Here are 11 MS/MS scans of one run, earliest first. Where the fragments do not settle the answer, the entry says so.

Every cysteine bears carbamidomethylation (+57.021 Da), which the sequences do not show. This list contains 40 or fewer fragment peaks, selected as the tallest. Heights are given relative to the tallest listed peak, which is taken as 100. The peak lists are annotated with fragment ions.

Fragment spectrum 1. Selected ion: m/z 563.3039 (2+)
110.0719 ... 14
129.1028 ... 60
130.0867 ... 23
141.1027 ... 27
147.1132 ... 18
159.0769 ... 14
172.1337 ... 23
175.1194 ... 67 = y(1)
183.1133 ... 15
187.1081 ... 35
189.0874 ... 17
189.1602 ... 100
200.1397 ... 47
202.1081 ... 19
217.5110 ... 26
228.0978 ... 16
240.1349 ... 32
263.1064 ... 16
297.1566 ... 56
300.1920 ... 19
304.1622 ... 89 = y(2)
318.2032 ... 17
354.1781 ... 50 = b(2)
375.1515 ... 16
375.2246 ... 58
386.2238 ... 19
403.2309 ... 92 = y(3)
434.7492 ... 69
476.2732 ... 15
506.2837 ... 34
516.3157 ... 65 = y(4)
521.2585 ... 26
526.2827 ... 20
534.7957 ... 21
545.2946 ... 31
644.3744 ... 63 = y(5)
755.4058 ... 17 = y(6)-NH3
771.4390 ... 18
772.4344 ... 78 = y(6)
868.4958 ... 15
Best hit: [Gln->pyro-Glu]-QK[GG]QQLVER 0.99
Mods: cyclisation to pyroglutamate on the N-terminus and a diglycine remnant of ubiquitin on K2 | Elemental formula: C47H80N16O16 | Backbone bonds with an ion: 6 of 7 | From protein: Myocardin-related transcription factor A (MRTFA, Q969V6) | Position in protein: 543-550

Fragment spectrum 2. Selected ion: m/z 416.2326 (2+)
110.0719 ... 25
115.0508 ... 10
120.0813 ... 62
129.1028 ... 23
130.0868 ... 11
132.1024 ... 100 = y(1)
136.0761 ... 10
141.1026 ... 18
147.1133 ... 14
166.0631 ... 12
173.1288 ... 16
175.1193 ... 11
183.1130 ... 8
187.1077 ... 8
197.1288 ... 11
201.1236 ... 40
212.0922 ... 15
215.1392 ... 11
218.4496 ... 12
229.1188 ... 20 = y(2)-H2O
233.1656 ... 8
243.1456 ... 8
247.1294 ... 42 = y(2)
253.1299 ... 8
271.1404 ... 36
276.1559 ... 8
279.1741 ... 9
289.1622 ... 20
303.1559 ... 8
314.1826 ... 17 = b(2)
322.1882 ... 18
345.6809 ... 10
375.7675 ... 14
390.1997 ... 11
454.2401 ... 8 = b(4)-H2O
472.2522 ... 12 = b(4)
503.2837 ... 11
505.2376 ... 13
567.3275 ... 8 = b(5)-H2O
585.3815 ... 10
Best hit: AK[GG]GTIDL 0.98
Mods: a diglycine remnant of ubiquitin on K2 | Elemental formula: C35H62N10O13 | Backbone bonds with an ion: 4 of 6 | From protein: Ribonuclease P protein subunit p29 (POP4, O95707) | Position in protein: 214-220

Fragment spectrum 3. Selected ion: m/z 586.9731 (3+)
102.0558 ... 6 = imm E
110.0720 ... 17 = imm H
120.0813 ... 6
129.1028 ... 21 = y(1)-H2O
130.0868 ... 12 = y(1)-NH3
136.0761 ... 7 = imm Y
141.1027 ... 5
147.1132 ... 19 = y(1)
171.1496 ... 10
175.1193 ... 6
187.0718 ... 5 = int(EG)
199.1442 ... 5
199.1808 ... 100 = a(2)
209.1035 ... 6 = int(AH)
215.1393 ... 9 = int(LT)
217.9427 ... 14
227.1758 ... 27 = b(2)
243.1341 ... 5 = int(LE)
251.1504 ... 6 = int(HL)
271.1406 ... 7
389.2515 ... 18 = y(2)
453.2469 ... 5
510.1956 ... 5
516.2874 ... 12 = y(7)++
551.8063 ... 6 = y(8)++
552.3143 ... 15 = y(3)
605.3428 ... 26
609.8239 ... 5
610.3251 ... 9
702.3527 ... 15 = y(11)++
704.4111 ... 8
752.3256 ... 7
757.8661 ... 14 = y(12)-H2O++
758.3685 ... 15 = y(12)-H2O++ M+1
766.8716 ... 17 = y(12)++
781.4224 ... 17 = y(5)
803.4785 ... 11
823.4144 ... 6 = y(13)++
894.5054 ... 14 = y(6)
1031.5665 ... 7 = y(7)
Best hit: LLEGEDAHLTQYK[GG]K 0.99
Mods: a diglycine remnant of ubiquitin on K13 | Elemental formula: C77H123N21O26 | Backbone bonds with an ion: 10 of 13 | From protein: Keratin, type I cytoskeletal 17 (KRT17, Q04695) | Position in protein: 387-400

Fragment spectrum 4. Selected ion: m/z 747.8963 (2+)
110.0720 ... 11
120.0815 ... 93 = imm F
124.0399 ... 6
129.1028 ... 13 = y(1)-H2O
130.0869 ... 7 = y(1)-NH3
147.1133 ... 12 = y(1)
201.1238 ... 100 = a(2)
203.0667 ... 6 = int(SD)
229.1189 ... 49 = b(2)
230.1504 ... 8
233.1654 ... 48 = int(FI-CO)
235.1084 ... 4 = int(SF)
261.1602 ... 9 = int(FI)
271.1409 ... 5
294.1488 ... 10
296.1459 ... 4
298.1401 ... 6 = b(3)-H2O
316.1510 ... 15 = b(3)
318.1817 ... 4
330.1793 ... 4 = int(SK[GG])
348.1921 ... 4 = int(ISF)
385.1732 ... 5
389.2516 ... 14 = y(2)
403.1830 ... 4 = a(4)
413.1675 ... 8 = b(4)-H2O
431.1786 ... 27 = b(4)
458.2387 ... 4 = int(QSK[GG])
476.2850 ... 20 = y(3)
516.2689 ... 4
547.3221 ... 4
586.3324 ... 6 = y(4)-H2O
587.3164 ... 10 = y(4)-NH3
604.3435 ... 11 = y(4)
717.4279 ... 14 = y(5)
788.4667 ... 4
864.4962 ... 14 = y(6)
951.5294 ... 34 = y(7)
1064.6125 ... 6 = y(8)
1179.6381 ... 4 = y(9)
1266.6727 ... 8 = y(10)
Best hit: DISDISFIQSK[GG]K 0.99
Mods: a diglycine remnant of ubiquitin on K11 | Elemental formula: C65H107N17O23 | Backbone bonds with an ion: 10 of 11 | From protein: Centrosome-associated protein ALMS1 (ALMS1, Q8TCU4) | Position in protein: 2288-2299

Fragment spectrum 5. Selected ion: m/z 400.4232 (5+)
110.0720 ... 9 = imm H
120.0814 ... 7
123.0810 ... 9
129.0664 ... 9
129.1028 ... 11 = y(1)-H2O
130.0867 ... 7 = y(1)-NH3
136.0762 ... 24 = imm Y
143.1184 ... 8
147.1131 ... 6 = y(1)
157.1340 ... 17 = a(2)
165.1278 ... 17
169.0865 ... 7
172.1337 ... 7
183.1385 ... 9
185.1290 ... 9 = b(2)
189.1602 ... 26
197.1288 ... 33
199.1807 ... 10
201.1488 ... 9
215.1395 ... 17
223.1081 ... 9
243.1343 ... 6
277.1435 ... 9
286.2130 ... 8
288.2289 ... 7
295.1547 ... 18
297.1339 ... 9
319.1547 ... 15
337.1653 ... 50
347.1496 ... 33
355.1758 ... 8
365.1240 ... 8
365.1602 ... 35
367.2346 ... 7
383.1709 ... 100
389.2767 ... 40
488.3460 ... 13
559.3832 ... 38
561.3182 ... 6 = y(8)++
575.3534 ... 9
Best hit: ALIETSYVK[GG]VLHHM[Oxidation]VK 0.50; alternatively ALIETSYVKVLHHM[Oxidation]VK[GG] 0.10

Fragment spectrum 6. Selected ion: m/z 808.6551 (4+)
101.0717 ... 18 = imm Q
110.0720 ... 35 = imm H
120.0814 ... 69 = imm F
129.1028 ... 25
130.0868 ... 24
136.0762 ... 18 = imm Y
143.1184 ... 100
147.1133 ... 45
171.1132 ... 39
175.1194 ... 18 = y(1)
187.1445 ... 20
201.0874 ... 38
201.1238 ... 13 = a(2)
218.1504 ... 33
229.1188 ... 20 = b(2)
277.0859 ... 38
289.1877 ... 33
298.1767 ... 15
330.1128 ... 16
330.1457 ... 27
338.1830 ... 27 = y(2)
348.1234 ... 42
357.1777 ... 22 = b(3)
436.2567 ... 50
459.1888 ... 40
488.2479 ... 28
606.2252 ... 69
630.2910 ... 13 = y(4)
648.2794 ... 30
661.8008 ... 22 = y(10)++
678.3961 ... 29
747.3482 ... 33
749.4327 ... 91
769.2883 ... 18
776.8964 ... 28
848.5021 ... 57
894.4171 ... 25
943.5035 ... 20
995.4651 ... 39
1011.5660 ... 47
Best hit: LDQLK[GG]LAFTLDHETGLPQGCHIYEYR 0.60

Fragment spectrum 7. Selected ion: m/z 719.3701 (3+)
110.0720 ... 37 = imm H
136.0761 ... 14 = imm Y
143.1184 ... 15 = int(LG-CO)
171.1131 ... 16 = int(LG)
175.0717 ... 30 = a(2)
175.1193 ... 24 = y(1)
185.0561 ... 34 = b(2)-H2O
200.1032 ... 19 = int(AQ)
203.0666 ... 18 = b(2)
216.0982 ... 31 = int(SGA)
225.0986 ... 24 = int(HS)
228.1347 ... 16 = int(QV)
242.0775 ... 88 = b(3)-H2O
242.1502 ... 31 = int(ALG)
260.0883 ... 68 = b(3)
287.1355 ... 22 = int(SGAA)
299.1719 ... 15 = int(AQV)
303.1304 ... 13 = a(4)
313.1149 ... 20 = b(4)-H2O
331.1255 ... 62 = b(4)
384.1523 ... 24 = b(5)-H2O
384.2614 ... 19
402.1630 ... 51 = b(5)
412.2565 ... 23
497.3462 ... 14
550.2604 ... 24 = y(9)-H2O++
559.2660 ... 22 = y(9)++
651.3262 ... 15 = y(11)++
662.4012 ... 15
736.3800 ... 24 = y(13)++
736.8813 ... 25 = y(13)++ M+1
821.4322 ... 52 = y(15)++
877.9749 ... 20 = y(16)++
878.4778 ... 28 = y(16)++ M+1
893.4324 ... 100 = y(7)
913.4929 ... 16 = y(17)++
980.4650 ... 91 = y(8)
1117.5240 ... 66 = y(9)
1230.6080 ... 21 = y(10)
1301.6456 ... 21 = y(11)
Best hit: DSGAALGLGIALHSPCYAQVR 0.99
Mods: only the fixed ones | Elemental formula: C93H150N28O29S | Backbone bonds with an ion: 12 of 20 | From protein: Glucose-6-phosphatase 3 (G6PC3, Q9BUM1) | Position in protein: 254-274

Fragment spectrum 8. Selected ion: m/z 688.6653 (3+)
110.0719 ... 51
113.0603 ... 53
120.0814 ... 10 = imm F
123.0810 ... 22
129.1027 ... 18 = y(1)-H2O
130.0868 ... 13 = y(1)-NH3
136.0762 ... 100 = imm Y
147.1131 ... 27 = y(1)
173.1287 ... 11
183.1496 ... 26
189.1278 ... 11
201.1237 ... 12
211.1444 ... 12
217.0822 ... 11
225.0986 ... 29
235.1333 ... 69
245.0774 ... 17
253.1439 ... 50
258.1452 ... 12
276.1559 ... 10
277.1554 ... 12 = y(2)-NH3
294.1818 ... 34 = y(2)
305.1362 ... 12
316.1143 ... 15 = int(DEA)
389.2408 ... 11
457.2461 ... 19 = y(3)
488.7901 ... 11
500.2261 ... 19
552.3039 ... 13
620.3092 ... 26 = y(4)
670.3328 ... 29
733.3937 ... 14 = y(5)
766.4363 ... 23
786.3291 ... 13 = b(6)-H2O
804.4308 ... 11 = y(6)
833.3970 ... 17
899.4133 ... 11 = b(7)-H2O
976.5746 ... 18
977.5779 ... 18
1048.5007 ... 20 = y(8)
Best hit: ETK[GG]DTDIVDEAIYYFK 0.90
Mods: a diglycine remnant of ubiquitin on K3 | Elemental formula: C93H138N20O33 | Backbone bonds with an ion: 7 of 15 | From protein: Actin-related protein 2/3 complex subunit 3 (ARPC3, O15145) | Position in protein: 35-50

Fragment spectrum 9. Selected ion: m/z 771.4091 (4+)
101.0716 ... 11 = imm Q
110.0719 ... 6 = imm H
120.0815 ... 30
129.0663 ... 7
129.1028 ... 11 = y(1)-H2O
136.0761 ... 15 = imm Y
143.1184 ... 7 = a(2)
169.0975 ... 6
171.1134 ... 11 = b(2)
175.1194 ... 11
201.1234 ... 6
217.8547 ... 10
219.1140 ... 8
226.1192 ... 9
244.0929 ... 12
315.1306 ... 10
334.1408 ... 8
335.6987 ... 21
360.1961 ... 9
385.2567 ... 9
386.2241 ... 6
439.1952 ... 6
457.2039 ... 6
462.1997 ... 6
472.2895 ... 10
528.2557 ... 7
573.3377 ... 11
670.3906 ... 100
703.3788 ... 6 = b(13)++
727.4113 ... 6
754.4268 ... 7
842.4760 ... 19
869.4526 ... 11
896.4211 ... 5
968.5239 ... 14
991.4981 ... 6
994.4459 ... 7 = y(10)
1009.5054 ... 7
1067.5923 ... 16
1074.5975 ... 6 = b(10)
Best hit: VAQDSPHLILYPAIVGTISLSSESQASGNK 0.60
Likely interfering peptide: GAGSYTIM[Oxidation]VLFADQATPTSPIR/3 at m/z 771.39, with 129.07 is b(2); 175.12 is y(1); 385.26 is y(3); 472.29 is y(4); 573.34 is y(5); 670.39 is y(6); 842.48 is y(8); 896.42 is b(9); 1009.51 is b(10)

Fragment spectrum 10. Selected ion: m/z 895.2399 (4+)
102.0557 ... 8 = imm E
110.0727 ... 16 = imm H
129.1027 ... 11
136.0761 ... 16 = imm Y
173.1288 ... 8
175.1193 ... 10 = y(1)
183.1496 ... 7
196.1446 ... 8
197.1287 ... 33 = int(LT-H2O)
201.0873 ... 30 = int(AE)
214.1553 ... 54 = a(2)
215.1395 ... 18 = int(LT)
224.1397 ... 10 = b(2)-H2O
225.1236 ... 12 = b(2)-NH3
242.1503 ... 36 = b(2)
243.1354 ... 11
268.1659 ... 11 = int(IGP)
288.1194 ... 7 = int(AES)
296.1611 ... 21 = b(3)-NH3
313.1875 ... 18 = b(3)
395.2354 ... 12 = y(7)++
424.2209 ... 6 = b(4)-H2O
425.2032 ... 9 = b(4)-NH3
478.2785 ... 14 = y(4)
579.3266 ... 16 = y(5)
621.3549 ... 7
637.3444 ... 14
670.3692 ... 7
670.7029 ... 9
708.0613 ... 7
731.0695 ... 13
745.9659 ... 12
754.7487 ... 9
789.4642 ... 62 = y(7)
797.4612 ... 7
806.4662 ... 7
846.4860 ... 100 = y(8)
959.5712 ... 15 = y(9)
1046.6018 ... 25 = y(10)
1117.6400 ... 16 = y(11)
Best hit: QLAESGTPSLTAAVLHTIHVLSAYASIGPLTGVFR 0.90
Mods: none | Elemental formula: C162H261N43O48 | Backbone bonds with an ion: 10 of 34 | From protein: Cullin-9 (CUL9, Q8IWT3) | Position in protein: 129-163

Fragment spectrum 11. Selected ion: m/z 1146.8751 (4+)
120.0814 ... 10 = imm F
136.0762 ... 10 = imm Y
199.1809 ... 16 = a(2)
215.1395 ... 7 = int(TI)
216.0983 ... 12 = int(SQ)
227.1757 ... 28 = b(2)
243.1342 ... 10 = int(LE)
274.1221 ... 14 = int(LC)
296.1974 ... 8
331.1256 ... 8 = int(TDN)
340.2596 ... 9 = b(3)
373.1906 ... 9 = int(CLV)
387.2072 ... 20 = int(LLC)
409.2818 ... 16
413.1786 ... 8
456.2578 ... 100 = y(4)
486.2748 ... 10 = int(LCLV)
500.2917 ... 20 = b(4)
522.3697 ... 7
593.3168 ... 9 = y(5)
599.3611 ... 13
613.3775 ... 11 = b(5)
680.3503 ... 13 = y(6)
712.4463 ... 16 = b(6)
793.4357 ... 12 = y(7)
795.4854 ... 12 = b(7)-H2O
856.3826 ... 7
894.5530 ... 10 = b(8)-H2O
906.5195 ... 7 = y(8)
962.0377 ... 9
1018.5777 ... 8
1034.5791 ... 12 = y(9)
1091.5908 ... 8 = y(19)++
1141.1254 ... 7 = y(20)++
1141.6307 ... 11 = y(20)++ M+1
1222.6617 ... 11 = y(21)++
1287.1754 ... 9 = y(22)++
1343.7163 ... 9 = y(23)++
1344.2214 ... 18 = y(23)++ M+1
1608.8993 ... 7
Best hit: LLLCLVTVTDNISQNTILEYVM[Oxidation]INSIFEAILQILSHPPSR 0.90
Mods: oxidation on M22 | Elemental formula: C206H339N51O62S2 | Backbone bonds with an ion: 16 of 39 | From protein: Armadillo-like helical domain-containing protein 3 (ARMH3, Q5T2E6) | Position in protein: 163-202

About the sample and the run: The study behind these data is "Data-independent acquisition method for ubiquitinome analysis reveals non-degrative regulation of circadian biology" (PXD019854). Sample origin: Homo sapiens. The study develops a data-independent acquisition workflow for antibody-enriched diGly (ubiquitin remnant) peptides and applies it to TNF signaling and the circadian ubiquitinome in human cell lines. Lysis in SDC buffer, reduction/alkylation, trypsin/LysC digestion; basic reversed-phase fractionation into 96 fractions concatenated into pools; K-ε-GG antibody diGly enrichment; nanoLC (50 cm C18) on Q Exactive HF-X, DDA Top12 HCD for library. Sample conditions: strain: U2OS; material: cells; treatment: MG132 (proteasome inhibitor); dose: 10 µM; time: 4 h; medium: DMEM with 10% fetal bovine serum; extract: diGly (K-ε-GG) antibody enrichment; fraction: pool P1. Proteins were cut into peptides with trypsin. Precursors were fragmented using HCD.